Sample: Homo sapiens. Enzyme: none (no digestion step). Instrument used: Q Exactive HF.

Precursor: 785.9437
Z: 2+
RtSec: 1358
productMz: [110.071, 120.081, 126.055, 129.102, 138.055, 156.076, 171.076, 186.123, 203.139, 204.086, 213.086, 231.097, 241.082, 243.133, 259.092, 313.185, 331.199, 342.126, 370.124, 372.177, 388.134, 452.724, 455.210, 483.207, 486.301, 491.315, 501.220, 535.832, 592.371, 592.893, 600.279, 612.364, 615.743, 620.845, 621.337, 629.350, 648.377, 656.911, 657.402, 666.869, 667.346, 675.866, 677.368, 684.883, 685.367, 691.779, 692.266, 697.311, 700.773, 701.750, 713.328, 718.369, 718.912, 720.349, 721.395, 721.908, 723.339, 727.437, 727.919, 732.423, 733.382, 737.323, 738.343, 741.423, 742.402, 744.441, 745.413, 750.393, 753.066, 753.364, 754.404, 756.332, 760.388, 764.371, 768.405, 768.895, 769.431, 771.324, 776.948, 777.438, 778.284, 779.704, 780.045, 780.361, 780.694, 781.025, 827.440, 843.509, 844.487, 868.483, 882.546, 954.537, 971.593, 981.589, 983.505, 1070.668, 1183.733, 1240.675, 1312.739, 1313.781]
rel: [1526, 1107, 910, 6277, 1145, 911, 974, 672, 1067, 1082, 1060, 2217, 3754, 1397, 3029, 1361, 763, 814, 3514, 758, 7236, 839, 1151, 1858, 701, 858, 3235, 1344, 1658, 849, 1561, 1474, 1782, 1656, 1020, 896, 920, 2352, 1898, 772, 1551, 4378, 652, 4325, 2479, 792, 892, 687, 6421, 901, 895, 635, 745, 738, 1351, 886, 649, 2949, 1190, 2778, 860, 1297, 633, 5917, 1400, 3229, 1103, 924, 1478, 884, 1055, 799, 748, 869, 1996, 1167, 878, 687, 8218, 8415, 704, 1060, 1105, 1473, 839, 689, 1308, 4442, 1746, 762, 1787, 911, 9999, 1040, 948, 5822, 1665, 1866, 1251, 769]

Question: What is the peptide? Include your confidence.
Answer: EEELVKVREKQLA (99%)

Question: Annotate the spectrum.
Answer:
203.139: y(2)
231.097: a(2)
241.082: b(2)-H2O
243.133: internal EL
259.092: b(2)
313.185: y(3)-H2O
331.199: y(3)
370.124: b(3)-H2O
372.177: internal EEL
388.134: b(3)
483.207: b(4)-H2O
486.301: y(8)++
501.220: b(4)
535.832: y(9)++
592.371: y(10)++
600.279: b(5)
620.845: b(10)++
648.377: y(11)-NH3++
656.911: y(11)++
675.866: b(11)-H2O++
684.883: b(11)++
732.423: b(12)-H2O++
741.423: b(12)++
744.441: y(6)
776.948: p-H2O++
777.438: p-NH3++
827.440: b(7)
843.509: y(7)
971.593: y(8)
1070.668: y(9)
1183.733: y(10)
1240.675: b(10)

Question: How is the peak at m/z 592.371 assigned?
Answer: What appears at m/z 592.371 is y(10)++, namely the last 10 residues (LVKVREKQLA), charge 2+.

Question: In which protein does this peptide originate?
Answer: Myosin-9 (MYH9, P35579), residues 851 to 863.

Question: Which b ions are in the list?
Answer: b2, b3, b4, b5, b7, b10, b11 and b12.